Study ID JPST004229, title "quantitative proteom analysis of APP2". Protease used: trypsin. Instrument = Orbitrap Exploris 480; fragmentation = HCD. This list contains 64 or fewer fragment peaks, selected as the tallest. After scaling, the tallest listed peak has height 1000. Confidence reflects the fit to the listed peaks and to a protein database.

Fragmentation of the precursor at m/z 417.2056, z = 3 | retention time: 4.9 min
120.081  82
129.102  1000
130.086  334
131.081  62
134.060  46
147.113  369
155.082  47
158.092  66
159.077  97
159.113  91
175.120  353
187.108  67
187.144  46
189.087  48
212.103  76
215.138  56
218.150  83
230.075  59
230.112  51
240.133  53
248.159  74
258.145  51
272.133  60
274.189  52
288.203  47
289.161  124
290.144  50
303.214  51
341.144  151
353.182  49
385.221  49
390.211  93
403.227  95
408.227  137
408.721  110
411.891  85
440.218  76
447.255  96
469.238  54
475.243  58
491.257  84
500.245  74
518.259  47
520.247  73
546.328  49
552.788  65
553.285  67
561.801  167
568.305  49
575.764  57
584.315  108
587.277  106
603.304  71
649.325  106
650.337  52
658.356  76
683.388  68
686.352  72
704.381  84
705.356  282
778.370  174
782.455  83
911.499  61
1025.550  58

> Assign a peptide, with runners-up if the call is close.
VDEKEGTTTGGR 0.99

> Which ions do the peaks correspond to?
158.09: y1-NH3+; 175.12: y1+; 187.11: a2+; 272.13: y3-NH3+; 289.16: y3+; 390.21: y4+; 491.26: y5+; 518.26: y10++; 575.76: y11++; 649.33: y7+; 778.37: y8+
Probable co-eluting peptide: KPNEVVHTQAK, 3+, precursor 417.57. Ions: 147.11: y1+; 218.15: y2+; 447.26: y4+; 469.24: b4+; 568.31: b5+; 584.32: y5+; 683.39: y6+; 782.46: y7+; 911.50: y8+